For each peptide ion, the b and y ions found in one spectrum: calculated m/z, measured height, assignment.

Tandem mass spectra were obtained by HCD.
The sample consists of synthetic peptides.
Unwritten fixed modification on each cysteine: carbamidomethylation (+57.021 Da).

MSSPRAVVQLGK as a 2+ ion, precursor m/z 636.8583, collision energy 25
- 147.113;45 (y1)
- 204.134;100 (y2)
- 219.080;6 (b2)
- 317.218;64 (y3)
- 445.277;27 (y4)
- 478.753;37 (b9 2+)
- 484.306;17 (y9 2+)
- 527.822;20 (y10 2+)
- 535.295;12 (b10 2+)
- 544.345;12 (y5)
- 563.805;8 (b11 2+)
- 571.338;9 (y11 2+)
- 630.303;3 (b6)
- 714.451;4 (y7)
- 729.371;18 (b7)
- 828.440;42 (b8)
- 956.498;98 (b9)
- 967.605;5 (y9)
- 1054.637;5 (y10)
- 1069.582;83 (b10)
- 1126.604;48 (b11)
- 1141.669;7 (y11)

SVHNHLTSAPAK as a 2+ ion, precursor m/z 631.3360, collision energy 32
- 147.113;48 (y1)
- 187.108;10 (b2)
- 218.150;19 (y2)
- 315.203;100 (y3)
- 324.167;33 (b3)
- 386.240;14 (y4)
- 438.210;19 (b4)
- 438.720;10 (b8 2+)
- 469.756;5 (y9 2+)
- 473.272;12 (y5)
- 474.238;14 (b9 2+)
- 522.765;7 (b10 2+)
- 538.286;100 (y10 2+)
- 574.320;17 (y6)
- 587.820;5 (y11 2+)
- 687.404;17 (y7)
- 688.353;19 (b6)
- 789.400;7 (b7)
- 824.462;36 (y8)
- 876.432;7 (b8)
- 938.505;38 (y9)
- 947.469;26 (b9)
- 1075.564;10 (y10)
- 1115.559;7 (b11)

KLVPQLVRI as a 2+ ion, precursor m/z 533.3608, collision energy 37
- 242.186;5 (b2)
- 288.203;2 (y2)
- 341.255;13 (b3)
- 363.237;8 (y6 2+)
- 387.271;2 (y3)
- 500.355;4 (y4)
- 628.414;5 (y5)
- 725.467;100 (y6)
- 824.535;27 (y7)
- 937.619;13 (y8)

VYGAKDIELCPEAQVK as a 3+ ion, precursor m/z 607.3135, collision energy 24
- 147.113;3 (y1)
- 263.139;12 (b2)
- 336.190;26 (y6 2+)
- 416.205;14 (y7 2+)
- 438.727;5 (b8 2+)
- 445.277;5 (y4)
- 472.747;2 (y8 2+)
- 495.269;9 (b9 2+)
- 519.293;1 (b5)
- 574.320;3 (y5)
- 575.284;6 (b10 2+)
- 671.372;100 (y6)
- 715.371;2 (y12 2+)
- 747.404;7 (b7)
- 750.890;2 (y13 2+)
- 779.401;83 (y14 2+)
- 831.403;19 (y7)
- 860.932;16 (y15 2+)
- 876.446;24 (b8)
- 944.487;4 (y8)
- 989.530;31 (b9)
- 1073.530;2 (y9)
- 1149.561;8 (b10)
- 1301.641;2 (y11)

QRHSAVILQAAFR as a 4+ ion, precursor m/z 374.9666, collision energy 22
- 175.119;8 (y1)
- 197.116;4 (y3 2+)
- 232.634;3 (y4 2+)
- 290.651;9 (b5 2+)
- 322.187;24 (y2)
- 340.185;57 (b6 2+)
- 368.881;2 (b10 3+)
- 393.224;40 (y3)
- 396.727;100 (b7 2+)
- 453.269;41 (b8 2+)
- 464.262;72 (y4)
- 517.299;14 (b9 2+)
- 552.817;5 (b10 2+)
- 580.295;5 (b5)
- 592.320;12 (y5)
- 679.363;32 (b6)
- 792.448;16 (b7)
- 905.532;3 (b8)